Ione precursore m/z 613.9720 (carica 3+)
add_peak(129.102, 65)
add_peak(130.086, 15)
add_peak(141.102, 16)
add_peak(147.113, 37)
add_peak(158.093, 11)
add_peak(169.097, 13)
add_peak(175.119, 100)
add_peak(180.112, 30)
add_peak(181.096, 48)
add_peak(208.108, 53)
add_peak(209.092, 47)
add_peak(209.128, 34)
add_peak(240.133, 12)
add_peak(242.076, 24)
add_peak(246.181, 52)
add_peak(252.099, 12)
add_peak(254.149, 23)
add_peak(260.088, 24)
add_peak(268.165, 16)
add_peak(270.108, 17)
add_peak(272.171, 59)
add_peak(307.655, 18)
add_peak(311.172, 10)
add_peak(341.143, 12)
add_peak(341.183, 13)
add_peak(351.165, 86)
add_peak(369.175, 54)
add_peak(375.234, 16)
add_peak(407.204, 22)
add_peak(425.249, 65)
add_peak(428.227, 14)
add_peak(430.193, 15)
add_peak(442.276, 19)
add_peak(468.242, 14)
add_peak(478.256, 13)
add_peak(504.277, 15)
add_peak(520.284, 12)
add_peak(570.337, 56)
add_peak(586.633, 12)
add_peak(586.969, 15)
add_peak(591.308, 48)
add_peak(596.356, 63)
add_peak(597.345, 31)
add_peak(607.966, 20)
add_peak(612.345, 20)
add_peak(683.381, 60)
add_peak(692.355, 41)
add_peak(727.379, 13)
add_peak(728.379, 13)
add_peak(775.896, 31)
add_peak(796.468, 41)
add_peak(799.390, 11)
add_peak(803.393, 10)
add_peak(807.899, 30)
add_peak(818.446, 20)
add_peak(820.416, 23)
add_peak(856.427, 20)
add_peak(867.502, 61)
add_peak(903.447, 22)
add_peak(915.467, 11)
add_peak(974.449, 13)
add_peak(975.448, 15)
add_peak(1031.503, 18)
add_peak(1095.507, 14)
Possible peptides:
#1 QPPATHIQM[Oxidation]QTSELSR: 99%
Modified residues: oxidation on M9; Chemical formula: C76H126N24O27S; Backbone bonds with an ion: 9 of 15; Protein match: Similar to RIKEN cDNA 2310042D19 (Perm1, A6IUW7); Taxon: Rattus norvegicus; Observed mass: 1838.894 Da; Order not fixed by the main ion series: P3-I7, Q8-M9, L14-S15
Assignments: 175.119 [y1], 208.108 [b2-H2O], 591.308 [y5], 209.092 [b2-NH3], 692.355 [y6], 775.896 [y14-CH4SO^2], 807.899 [y14^2], 820.416 [y7], 407.204 [internal-PATH], 903.447 [y8-CH4SO], 856.427 [y15^2], 607.966 [prec-H2O^3], 1031.503 [y9-CH4SO], 307.655 [b6-H2O^2], 375.234 [y3], 504.277 [y4], 1095.507 [y9], 428.227 [b8-H2O^2], 520.284 [internal-PATHI], 158.093 [y1-NH3], 799.390 [y14-NH3^2], 803.393 [y7-NH3]

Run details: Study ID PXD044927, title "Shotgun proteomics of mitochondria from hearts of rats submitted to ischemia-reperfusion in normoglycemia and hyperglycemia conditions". Species: Rattus norvegicus. Sample details: material: cardiac mitochondria; treatment: ex vivo ischemia-reperfusion; medium: hyperglycemic Krebs-Henseleit buffer. Peptides were produced with trypsin as the protease. Data acquired on Q Exactive HF.